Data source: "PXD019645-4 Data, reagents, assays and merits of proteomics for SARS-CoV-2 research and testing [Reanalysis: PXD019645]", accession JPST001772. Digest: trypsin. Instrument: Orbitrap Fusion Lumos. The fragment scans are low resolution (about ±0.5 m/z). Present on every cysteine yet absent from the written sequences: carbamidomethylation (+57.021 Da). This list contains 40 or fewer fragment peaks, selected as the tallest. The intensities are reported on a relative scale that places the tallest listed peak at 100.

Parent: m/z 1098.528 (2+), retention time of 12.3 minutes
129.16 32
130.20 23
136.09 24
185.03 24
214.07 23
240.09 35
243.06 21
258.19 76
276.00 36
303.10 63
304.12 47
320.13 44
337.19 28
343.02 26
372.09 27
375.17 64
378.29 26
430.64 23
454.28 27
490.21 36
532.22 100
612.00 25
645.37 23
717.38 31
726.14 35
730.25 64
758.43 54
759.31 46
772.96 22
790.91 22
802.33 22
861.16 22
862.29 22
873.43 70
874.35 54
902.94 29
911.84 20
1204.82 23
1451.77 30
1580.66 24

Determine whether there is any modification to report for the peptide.
None.

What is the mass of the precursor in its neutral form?
In daltons, 2195.041, from (m/z − 1.00728) × 2.

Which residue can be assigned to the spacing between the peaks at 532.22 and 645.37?
gap=113.15; residue=leucine or isoleucine (L/I); residue mass=113.08

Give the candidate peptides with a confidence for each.
YRPDLIDFDSLDEQNVEK
Est. probability: 99%

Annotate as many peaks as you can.
y1-H2O (129.16), y2 (276.00), b2-NH3 (303.10), b2 (320.13), y3 (375.17), b4 (532.22), b10++ (612.00), b5 (645.37), b12++ (726.14), b6 (758.43), b7 (873.43), b15++ (911.84)

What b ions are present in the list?
b2, b4, b5, b6, b7, b10, b12 and b15.

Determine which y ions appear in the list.
y2 and y3.